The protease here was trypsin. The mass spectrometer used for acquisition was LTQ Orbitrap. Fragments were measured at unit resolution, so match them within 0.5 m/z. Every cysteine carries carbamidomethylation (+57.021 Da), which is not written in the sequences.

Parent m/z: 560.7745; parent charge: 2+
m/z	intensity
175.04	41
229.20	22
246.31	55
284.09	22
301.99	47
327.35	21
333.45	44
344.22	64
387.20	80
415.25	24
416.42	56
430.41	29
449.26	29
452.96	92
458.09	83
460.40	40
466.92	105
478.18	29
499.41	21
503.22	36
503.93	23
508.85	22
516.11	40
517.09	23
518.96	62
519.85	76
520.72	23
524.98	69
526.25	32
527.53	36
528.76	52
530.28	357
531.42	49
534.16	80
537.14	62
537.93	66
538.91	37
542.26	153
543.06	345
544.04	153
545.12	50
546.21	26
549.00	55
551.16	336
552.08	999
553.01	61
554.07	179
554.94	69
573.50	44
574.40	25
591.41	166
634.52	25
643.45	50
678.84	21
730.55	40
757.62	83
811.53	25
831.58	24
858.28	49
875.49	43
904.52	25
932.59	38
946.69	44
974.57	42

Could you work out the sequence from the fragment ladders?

From precursor m/z 560.7745 and charge 2+, the neutral mass comes to 1119.534 Da.

y ladder from the C-terminus, baseline water + proton = 19.018:
y2 246.31: +227.29 = possibly A + R, or K/Q + V, or L/I + N
y4 416.42: +170.11 = possibly A + V, or G + L/I
y5 530.28: +113.86 = N
y6 643.45: +113.17 = L/I
y7 757.62: +114.17 = N
y8 904.52: +146.90 = a gap consistent with F, or M(+15.99)
From the final y ion to the whole peptide (MH+): 216.02 = possibly D + T, or E + S

The b series goes from the N-terminus, and its starting value is a proton (1.007):
b? 591.41: +590.40 = an unassigned stretch
b? 875.49: +284.08 = possibly F + H, or H + M(+15.99), or K/Q + R
b? 946.69: +71.20 = A
Last b ion to whole peptide (MH+, less water): 155.84 = R

Result: {216.02}{146.90}NLN{170.11}AR, incomplete where a mass is shown. Any L could be I.

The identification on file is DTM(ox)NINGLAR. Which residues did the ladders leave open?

The gap of 216.02 is DT, calculated 216.075.
The gap of 146.90 is M(ox), calculated 147.035.
The gap of 170.11 is GL, calculated 170.106.
Its calculated mass is 1119.534 Da, and the precursor gives 1119.534.

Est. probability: 0.95
Ions assigned: 246.31: y2+, 416.42: y4+, 452.96: y8++, 530.28: y5+, 531.42: y5+ isotope, 552.08: precursor-H2O++, 591.41: b5+, 643.45: y6+, 757.62: y7+, 875.49: b8+, 904.52: y8+, 946.69: b9+